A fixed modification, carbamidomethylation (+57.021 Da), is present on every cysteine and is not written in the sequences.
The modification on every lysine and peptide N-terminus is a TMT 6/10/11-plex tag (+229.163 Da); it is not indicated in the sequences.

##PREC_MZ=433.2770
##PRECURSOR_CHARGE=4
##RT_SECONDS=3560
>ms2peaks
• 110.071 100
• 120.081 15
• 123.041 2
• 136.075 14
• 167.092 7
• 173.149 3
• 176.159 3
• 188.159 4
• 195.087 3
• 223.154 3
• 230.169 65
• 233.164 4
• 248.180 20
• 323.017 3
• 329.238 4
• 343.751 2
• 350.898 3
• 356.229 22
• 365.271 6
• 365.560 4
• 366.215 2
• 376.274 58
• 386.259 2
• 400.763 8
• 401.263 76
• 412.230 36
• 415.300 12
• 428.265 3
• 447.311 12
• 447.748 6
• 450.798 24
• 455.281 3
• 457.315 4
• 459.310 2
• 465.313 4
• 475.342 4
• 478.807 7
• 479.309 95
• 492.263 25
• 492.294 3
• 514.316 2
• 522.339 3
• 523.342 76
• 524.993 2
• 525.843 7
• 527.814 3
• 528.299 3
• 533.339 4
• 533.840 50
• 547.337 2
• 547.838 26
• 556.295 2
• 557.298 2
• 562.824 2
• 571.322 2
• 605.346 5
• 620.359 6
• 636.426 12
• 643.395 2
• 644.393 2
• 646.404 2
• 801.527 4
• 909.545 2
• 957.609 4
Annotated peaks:
y1 +K 376.274
y2 +F 523.342
y3 +I 636.426
b1 +V 329.238
b2^2 +K 343.751
b3 +D 801.527
b3^2 401.263
b4^2 +V 450.798
b5 +G 957.609
b5^2 479.309
b6^2 +H 547.838
b6^3 365.560
int(GH-CO) 167.092
int(GH) 195.087
H immonium 110.071
F immonium 120.081
whole tag 230.169
Peptide call: VKDVGHIFK, 99%
PTMs: only the fixed ones | Molecular formula: C73[13C]12H139N16[15N]3O18 | Calculated monoisotopic mass: 1729.0859 Da | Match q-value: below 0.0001 | Organism: Mus musculus

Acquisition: The origin of the sample is Mus musculus. The sample: material: CD4+ T cell blasts; extract: streptavidin affinity purification; mixed: p110δ-AviTag vs control pull-down, unstimulated vs TCR-stimulated. The peptides come from proteins digested with trypsin. The instrument in this experiment was Q Exactive Plus; ions were fragmented by HCD.